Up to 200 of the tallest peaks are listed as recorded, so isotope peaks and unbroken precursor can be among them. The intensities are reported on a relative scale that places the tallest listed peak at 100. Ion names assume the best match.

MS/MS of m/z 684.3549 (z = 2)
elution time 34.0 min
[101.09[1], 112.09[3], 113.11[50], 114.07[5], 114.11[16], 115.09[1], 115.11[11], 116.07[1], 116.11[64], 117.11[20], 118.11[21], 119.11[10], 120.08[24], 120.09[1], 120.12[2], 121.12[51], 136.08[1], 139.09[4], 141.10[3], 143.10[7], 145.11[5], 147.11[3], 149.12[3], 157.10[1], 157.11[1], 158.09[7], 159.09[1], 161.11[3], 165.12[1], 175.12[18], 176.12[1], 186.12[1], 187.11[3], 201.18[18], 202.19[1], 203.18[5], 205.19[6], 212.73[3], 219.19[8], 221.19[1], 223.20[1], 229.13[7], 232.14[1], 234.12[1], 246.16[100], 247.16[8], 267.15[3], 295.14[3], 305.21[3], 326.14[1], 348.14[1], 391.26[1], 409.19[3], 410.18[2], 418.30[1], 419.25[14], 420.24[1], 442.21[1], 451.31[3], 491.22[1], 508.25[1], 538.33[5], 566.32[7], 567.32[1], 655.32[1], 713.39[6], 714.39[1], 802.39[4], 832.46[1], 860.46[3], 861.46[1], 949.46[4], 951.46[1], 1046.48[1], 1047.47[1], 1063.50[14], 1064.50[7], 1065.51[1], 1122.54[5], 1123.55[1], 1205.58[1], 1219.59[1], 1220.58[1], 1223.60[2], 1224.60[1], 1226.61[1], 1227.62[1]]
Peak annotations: 246.16 -> y2, 116.11 -> reporter ion, 121.12 -> reporter ion, 113.11 -> reporter ion, 118.11 -> reporter ion, 117.11 -> reporter ion, 175.12 -> y1, 114.11 -> reporter ion, 419.25 -> b1, 115.11 -> reporter ion, 119.11 -> reporter ion, 247.16 -> y2+i, 566.32 -> b2, 158.09 -> y1-17, 229.13 -> y2-17, 713.39 -> b3, 1122.54 -> b6, 538.33 -> a2, 802.39 -> y6, 949.46 -> y7, 860.46 -> b4, 305.21 -> intact tag, 267.15 -> internal FF-28, 112.09 -> imm(R-17), 295.14 -> internal FF, 120.12 -> reporter ion, 1123.55 -> b6+i, 655.32 -> y5, 567.32 -> b2+i, 832.46 -> a4, 176.12 -> y1+i, 861.46 -> b4+i, 491.22 -> y4-17, 442.21 -> internal FFF, 391.26 -> a1, 508.25 -> y4, 157.11 -> y1-18
Shortlist:
1. [+304.2054]-NFFFFDAR	confident
PTMs: an iTRAQ 8-plex tag on the N-terminus
Precursor mass error: -1.8 ppm
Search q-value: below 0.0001
Source protein: SUMO-activating enzyme subunit 1 (A0A3Q1GMN0)
Protein positions: 329-336
Taxon: Acanthochromis polyacanthus
Neutral mass: 1366.695 Da
Stretches of unproven order: F5-D6

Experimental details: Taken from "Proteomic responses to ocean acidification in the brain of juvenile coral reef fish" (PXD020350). The sample was sourced from Acanthochromis polyacanthus. The sample: material: whole brain; time: juvenile, 5 weeks old; extract: protein, tryptic peptides, SCX fractionated; mixed channels: control and elevated CO2 (short-term, long-term, inter-generational) for sensitive and tolerant parental phenotypes. Enzymatic digestion was performed using trypsin. The instrument used was Q Exactive HF.